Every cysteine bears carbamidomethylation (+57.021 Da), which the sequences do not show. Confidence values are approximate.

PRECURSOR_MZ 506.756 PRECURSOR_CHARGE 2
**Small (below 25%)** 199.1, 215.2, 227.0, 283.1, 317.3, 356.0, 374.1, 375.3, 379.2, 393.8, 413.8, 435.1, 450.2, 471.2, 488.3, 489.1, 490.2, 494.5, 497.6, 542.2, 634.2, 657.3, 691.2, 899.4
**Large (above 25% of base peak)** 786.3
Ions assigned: {"786.3": "y_6", "657.3": "y_5", "227.0": "b_2", "379.2": "y_3", "199.1": "a_2", "542.2": "y_4", "634.2": "b_5", "899.4": "y_7", "497.6": "precursor-H2O^2", "471.2": "b_4", "356.0": "b_3", "691.2": "b_6"}
Interpretation: LLEDYGFR
Confidence: very high, 99%
Modifications: none | Molecular formula: C47H69N11O14 | Intensity explained: 89% | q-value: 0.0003 | Precursor neutral mass: 1011.497 Da | Order taken from the database: F7-R8

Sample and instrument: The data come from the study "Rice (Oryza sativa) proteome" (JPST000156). Organism: Oryza sativa. Sample conditions: material: undifferentiated cultured cells; extract: tryptic digest; fraction: IEF fraction 1. The digestion used trypsin. The mass spectrometer used for acquisition was LTQ Orbitrap. The fragment scans are low resolution (about ±0.5 m/z).